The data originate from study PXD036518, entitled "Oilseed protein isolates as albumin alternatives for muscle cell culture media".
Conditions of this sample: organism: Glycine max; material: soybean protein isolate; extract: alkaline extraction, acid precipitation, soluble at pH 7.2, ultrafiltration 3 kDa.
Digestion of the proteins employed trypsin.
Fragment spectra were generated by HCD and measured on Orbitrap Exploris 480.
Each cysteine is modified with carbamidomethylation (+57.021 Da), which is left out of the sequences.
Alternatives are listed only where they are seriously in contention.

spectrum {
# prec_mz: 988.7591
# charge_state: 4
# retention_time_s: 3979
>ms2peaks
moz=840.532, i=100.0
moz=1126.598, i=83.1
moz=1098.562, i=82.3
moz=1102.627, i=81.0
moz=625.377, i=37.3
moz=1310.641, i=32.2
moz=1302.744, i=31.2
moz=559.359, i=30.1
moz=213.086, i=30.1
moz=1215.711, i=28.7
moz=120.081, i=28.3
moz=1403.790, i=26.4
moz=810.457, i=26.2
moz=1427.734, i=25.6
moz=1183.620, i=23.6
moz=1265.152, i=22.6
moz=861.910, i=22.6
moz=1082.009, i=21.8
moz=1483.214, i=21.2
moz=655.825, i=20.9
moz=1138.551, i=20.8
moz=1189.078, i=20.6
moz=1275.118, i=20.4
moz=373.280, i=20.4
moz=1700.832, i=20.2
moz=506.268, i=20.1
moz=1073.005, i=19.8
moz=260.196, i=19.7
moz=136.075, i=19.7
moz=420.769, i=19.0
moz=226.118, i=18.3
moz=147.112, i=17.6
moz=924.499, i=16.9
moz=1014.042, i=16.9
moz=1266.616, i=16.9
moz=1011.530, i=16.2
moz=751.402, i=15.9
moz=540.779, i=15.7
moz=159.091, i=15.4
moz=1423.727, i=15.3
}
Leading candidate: unknown
Measured neutral mass: 3951.007 Da